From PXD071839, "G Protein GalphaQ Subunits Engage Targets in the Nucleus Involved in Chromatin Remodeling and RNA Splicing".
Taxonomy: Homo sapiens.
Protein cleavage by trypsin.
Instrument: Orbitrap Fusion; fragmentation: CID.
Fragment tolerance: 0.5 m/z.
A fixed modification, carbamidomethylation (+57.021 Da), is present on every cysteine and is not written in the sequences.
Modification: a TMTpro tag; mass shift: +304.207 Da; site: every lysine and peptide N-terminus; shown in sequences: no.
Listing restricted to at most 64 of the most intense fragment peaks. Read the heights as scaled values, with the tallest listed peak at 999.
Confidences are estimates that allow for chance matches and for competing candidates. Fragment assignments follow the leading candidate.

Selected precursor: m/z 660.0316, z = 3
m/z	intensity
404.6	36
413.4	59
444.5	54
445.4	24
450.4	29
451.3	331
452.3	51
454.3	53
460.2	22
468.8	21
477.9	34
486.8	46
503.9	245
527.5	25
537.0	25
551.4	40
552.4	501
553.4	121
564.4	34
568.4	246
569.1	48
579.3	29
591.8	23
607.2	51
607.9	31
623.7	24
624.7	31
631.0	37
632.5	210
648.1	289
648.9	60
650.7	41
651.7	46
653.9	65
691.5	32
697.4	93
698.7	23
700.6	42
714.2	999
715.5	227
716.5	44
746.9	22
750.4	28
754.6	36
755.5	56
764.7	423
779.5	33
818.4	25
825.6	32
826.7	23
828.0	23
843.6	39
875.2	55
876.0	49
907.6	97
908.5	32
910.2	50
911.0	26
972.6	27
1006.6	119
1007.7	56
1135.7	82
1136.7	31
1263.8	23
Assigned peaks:
- y1, 451.3
- y1 isotope, 452.3
- b5 2+, 454.3
- b6 2+, 503.9
- y2, 552.4
- y2 isotope, 553.4
- b7 2+, 568.4
- b8 2+, 632.5
- y3-H2O, 697.4
- b9 2+, 714.2
- y3, 715.5
- y3 isotope, 716.5
- b10 2+, 764.7
- b4, 779.5
- y4, 843.6
- b5, 907.6
- b5 isotope, 908.5
- y5, 972.6
- b6, 1006.6
- b6 isotope, 1007.7
- b7, 1135.7
- b7 isotope, 1136.7
- b8, 1263.8
Candidate sequences:
  MLTEQVEQYTK - 0.99
Modifications: only the fixed ones | Calculated monoisotopic mass: 1977.0738 Da | Mass error: -0.4 ppm | Explained intensity: 70% | Bond coverage: 7 of 10 | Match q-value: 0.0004 | Protein match: Centrosomal protein of 290 kDa (CEP290, O15078) | Neutral mass: 1977.073 Da | Stretches of unproven order: M1-E4